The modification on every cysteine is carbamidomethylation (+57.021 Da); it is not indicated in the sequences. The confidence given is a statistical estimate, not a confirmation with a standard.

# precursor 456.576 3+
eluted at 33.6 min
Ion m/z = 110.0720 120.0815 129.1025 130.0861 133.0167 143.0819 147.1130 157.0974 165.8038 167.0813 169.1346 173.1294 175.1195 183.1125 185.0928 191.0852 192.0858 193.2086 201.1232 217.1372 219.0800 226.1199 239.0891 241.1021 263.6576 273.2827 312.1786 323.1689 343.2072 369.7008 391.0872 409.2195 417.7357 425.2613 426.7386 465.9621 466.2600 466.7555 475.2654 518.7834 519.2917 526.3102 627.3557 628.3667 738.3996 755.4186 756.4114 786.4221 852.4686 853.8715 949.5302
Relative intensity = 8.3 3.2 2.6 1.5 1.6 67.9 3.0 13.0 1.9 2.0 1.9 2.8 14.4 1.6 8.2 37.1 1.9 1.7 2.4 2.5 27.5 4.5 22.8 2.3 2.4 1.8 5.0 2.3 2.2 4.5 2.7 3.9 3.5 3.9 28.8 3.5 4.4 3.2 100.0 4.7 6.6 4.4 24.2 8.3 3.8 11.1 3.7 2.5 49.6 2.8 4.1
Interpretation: SMLSPPQTTLHR, near certain, 99%
Matched intensity: 70%
From protein: Myocyte-specific enhancer factor 2A (MEF2A, Q02078)
Residues: 178-189
Taxon: Homo sapiens
Measured neutral mass: 1366.706 Da
Identified fragments:
y8++: 475.27
y7: 852.47
a2: 191.09
y7++: 426.74
b2: 219.08
y5: 627.36
y1: 175.12
internal SP-CO: 157.10
y6: 755.42
Imm-H: 110.07
internal SP: 185.09
y2: 312.18
y9++: 518.78
internal PQ: 226.12
y6-NH3++: 369.70
y8-H2O++: 466.26
y4: 526.31
y8: 949.53
y3: 425.26
y7-H2O++: 417.74
y8-NH3++: 466.76
internal LS-CO: 173.13
y4++: 263.66
internal LS: 201.12
internal SP-H2O: 167.08
internal LS-H2O: 183.11

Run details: The sample derives from Homo sapiens. Fragment ions were generated by HCD.